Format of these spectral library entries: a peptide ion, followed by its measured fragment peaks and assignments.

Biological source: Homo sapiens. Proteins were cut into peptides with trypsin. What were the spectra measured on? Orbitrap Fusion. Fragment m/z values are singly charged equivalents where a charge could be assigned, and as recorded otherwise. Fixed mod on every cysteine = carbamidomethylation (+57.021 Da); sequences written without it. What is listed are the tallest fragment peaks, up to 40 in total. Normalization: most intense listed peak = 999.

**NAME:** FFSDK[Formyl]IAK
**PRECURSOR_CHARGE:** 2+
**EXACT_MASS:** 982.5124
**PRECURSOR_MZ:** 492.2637
m/z              интенсивность    отнесение
103.054          38
112.076          24
120.081          999              immonium F
129.102          39               y1-18
130.086          11               y1-17
136.076          15
144.048          13
147.113          36               y1
160.043          12
162.091          16
175.119          20
176.019          12
178.053          24
201.123          11               y2-17
207.113          44               internal FS-28
210.025          11
218.150          33               y2
234.144          13
235.108          22               internal FS
267.149          156              a2
276.135          13
288.204          13
305.182          39
331.234          20               y3
359.156          99               internal SDK[Formyl]
401.165          14
472.240          17               internal SDK[Formyl]I
487.326          16               y4
506.227          14               internal FSDK[Formyl]
519.279          16
602.349          11               y5
635.305          26
637.327          25
689.382          150              y6
708.368          26
748.390          30
835.418          24
836.445          52               y7
Conf.: strong, 90%

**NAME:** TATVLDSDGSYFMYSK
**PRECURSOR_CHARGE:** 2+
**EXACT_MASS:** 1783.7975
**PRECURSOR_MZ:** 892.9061
m/z              интенсивность    отнесение
101.071          75
110.071          117
120.081          141              immonium F
129.102          157              y1-18
129.312          65
136.076          196              immonium Y
145.097          346              a2
147.113          151              y1
173.093          603              b2
173.128          399              internal TV-28
178.053          129
185.164          112
194.480          67
201.123          301              internal TV
228.137          98
229.117          120              internal LD
234.145          250              y2
256.129          999              b3-18
274.141          651              b3
327.202          235
341.627          77
345.220          81
346.399          78
355.198          449              b4-18
359.792          77
365.192          88
373.208          125              b4
397.211          300              y3
480.217          101
528.245          252              y4
538.482          82
675.317          203              y5
982.431          173              y8
999.469          93
1081.910         84
1097.446         109              y9
1184.497         159              y10
1299.490         302
1412.581         539              y12
Conf.: very strong, 99%

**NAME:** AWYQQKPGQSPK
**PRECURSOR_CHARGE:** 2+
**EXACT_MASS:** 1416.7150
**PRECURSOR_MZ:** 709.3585
m/z              интенсивность    отнесение
101.071          64               immonium Q
120.081          55
129.102          174              y1-18
130.065          47
132.081          130
136.076          368              immonium Y
147.113          66               y1
159.091          78               immonium W
160.042          64
178.053          375
181.097          99
187.087          234
210.025          149
226.154          53               y2-18
230.129          318              a2
239.150          63
240.134          61
244.165          321              y2
257.159          49               internal QK
258.123          999              b2
292.130          208              internal YQ
331.197          146              y3
370.173          51               internal PGQS
420.185          47               internal YQQ
421.186          143              b3
490.267          55               y9-18^2
490.764          66               y9-17^2
498.266          52               y5-18
595.319          56               y6-18
613.330          813              y6
649.065          53
741.424          268              y7
852.461          85               y8-17
869.484          188              y8
924.446          57
980.511          115              y9-17
997.529          119
1160.604         582              y10
1346.678         61               y11
1417.721         480              precursor
Conf.: strong, 90%